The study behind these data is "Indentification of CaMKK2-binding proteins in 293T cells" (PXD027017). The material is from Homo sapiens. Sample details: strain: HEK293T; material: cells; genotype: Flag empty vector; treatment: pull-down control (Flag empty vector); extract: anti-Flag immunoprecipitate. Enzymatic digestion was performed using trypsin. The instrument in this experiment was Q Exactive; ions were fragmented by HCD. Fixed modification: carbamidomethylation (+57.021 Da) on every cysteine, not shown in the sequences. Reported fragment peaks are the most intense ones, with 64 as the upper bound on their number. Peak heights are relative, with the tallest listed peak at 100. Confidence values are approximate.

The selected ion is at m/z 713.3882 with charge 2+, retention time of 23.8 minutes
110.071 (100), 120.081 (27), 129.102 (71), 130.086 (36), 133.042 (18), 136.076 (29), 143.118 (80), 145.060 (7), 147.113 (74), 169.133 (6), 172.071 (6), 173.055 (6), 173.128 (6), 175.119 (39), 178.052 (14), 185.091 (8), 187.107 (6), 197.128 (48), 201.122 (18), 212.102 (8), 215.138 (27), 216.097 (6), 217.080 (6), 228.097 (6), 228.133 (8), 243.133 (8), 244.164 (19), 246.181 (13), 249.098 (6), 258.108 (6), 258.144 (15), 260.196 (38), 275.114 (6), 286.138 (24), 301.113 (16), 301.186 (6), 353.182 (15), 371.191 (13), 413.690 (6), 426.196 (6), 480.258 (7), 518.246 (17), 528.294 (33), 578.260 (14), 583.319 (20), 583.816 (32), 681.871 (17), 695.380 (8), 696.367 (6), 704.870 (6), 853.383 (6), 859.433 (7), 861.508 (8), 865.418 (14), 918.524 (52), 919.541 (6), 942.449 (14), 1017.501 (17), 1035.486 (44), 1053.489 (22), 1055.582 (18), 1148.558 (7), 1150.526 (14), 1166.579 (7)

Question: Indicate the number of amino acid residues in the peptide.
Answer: A total of 14 residues.

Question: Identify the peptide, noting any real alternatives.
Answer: LEQHGGSGSLSIIK, confident

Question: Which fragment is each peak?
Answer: 110.071 = imm. H; 147.113 = y1; 129.102 = y1-H2O; 918.524 = y10; 1035.486 = b11-H2O; 260.196 = y2; 130.086 = y1-NH3; 528.294 = y11++; 583.816 = y12-NH3++; 215.138 = a2; 1053.489 = b11; 583.319 = y12-H2O++; 201.122 = int SL; 1055.582 = y11; 518.246 = b11-H2O++; 258.144 = int GSL; 353.182 = b3-H2O; 371.191 = b3; 243.133 = b2; 861.508 = y9; 1148.558 = b12-H2O; 1166.579 = b12; 145.060 = int GS; 173.128 = int SL-CO; 258.108 = int EQ; 853.383 = b9; 704.870 = p-NH3++

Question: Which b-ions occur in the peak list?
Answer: b2, b3, b9, b11 and b12.

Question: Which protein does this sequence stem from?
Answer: PACRG-like protein (PACRGL, Q8N7B6), residues 224 to 237.